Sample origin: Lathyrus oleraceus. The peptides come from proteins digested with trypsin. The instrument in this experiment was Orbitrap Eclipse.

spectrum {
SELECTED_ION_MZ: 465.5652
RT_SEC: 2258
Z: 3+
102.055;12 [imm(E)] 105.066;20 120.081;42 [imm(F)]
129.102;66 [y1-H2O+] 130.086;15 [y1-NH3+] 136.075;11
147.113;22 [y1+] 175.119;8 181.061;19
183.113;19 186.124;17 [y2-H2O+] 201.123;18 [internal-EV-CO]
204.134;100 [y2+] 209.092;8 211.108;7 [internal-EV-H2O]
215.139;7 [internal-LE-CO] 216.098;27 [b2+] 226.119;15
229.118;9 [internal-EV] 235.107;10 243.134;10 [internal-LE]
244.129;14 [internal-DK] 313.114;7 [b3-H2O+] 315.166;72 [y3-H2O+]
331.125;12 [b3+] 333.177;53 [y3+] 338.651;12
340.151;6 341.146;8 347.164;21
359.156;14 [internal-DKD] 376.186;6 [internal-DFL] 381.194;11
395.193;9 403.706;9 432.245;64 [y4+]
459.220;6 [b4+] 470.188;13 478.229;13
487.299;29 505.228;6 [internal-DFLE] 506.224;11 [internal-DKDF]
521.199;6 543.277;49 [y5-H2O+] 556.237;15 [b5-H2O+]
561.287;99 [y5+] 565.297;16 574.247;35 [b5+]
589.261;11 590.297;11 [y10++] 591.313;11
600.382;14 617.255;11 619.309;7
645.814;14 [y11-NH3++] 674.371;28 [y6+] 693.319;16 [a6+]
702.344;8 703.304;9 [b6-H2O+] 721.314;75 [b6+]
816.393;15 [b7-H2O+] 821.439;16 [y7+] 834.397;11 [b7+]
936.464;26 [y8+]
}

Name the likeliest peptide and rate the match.
SQDKDFLEVEGK
ID confidence: high

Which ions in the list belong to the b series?
b2, b3, b4, b5, b6 and b7.

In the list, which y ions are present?
y1, y2, y3, y4, y5, y6, y7, y8 and y10.

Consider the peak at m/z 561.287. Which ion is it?
The peak at m/z 561.287 is y5+: the last 5 residues (EVEGK), charge 1+.

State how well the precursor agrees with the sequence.
The calculated m/z equals 465.5648; accordingly, the error equals +0.9 ppm.